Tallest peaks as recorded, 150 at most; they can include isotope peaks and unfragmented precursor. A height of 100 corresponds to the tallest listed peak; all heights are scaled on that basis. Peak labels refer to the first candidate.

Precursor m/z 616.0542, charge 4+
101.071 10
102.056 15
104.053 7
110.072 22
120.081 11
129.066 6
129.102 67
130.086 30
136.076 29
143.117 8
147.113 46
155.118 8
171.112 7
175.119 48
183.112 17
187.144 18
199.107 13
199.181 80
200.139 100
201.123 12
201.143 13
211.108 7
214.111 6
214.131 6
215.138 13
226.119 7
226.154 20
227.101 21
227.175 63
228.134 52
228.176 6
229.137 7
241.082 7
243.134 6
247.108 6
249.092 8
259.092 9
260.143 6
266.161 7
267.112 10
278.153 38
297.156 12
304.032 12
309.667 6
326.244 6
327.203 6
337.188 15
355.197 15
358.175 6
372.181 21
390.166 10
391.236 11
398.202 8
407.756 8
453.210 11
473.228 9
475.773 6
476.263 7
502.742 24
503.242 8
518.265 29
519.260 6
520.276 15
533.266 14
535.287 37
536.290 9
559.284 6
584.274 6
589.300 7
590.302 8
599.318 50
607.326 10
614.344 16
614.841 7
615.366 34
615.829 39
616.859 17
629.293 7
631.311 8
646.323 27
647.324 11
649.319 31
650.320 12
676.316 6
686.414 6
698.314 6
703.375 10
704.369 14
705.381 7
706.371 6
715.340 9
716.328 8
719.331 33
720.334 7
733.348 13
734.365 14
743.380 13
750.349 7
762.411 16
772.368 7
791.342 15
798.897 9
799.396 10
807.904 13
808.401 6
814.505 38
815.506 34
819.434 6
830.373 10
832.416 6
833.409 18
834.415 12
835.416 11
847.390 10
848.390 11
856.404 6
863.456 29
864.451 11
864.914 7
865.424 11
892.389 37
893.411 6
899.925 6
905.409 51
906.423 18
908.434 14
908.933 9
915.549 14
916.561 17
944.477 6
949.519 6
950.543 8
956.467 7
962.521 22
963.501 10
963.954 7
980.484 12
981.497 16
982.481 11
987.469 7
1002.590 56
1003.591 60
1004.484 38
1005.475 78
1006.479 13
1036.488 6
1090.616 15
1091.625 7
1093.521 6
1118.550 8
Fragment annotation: 147.113: y1, 278.153: y2, 391.236: y3, 520.276: y4, 649.319: y5, 762.411: y6, 863.456: y7, 962.521: y8, 1090.616: y9, 614.344: y10++, 743.380: y12++, 807.904: y13++, 864.914: y14++, 908.434: y15++, 226.154: b2, 355.197: b3, 518.265: b4, 646.323: b5, 733.348: b6, 847.390: b7, 750.349: b12++, 772.368: b19+++, 129.102: y1-H2O, 130.086: y1-NH3, 260.143: y2-H2O, 631.311: y5-H2O, 734.365: y12-H2O++, 798.897: y13-H2O++, 799.396: y13-NH3++, 856.404: y14-NH3++, 899.925: y15-NH3++, 963.954: y16-NH3++, 337.188: b3-H2O, 629.293: b5-NH3, 715.340: b6-H2O, 716.328: b6-NH3, 358.175: b6-H2O++, 830.373: b7-NH3, 327.203: a3, 390.166: internal PEY, 101.071: imm. Q, 102.056: imm. E, 104.053: imm. M, 110.072: imm. H, 136.076: imm. Y, 614.841: y10++ iso1, 647.324: b5 iso1, 650.320: y5 iso1, 808.401: y13++ iso1, 908.933: y15++ iso1, 1091.625: y9 iso1
Putative IDs:
1. KPEYQSNEEEHKVTIEEIMK (confidence 99%)
Formula: C106H169N27O38S
Theoretical neutral mass: 2460.1843 Da
Precursor mass error: +1.4 ppm
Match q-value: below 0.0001
Precursor neutral mass: 2460.188 Da
Stretches of unproven order: K1-P2

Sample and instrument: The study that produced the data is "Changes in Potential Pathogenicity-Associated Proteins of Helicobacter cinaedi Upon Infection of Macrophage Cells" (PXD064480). Sample organism: Helicobacter cinaedi CCUG 18818 = ATCC BAA-847. Experimental condition: strain: ATCC BAA-847. Cleavage enzyme: trypsin. Spectra were acquired on Q Exactive HF.